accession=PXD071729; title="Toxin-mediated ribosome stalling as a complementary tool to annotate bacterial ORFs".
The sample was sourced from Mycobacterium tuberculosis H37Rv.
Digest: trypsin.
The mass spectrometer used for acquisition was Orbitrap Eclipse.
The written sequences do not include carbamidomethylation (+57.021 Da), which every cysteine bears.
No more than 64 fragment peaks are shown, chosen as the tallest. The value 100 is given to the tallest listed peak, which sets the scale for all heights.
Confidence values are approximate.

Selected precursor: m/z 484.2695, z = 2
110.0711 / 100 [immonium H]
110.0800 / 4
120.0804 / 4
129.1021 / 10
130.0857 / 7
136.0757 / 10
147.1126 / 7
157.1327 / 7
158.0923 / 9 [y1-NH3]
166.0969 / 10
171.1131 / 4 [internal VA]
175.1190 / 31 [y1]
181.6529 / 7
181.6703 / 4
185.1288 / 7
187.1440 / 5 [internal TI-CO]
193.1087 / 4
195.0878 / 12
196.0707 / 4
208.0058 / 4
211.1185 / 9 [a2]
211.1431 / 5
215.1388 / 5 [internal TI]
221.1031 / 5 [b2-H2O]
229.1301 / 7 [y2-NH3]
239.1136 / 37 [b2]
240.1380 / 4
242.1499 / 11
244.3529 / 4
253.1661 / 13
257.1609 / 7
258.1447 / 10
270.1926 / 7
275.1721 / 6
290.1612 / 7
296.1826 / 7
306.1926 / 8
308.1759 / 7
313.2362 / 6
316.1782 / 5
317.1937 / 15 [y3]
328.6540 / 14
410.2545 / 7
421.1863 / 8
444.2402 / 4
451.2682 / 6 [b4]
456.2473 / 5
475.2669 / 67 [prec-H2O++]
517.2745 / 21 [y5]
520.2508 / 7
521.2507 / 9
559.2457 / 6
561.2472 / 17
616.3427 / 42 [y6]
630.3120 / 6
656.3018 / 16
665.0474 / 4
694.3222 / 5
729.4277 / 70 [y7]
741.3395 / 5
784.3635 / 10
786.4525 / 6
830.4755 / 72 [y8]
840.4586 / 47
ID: HTIVAEAAR
Estimated confidence: 99%
Mods: none | Molecular formula: C41H70N14O13 | Intensity explained: 57% | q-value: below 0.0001 | Protein: Possible methyltransferase (Methylase) (Rv2622, I6XES4) | Protein positions: 136-144 | Species: Mycobacterium tuberculosis | Order not shown by the fragments: A5-E6
Probably co-isolated: LAGAPPGDDR [z=2] - 185.1288 = b2, 242.1499 = b3, 559.2457 = y5, 656.3018 = y6, 784.3635 = y8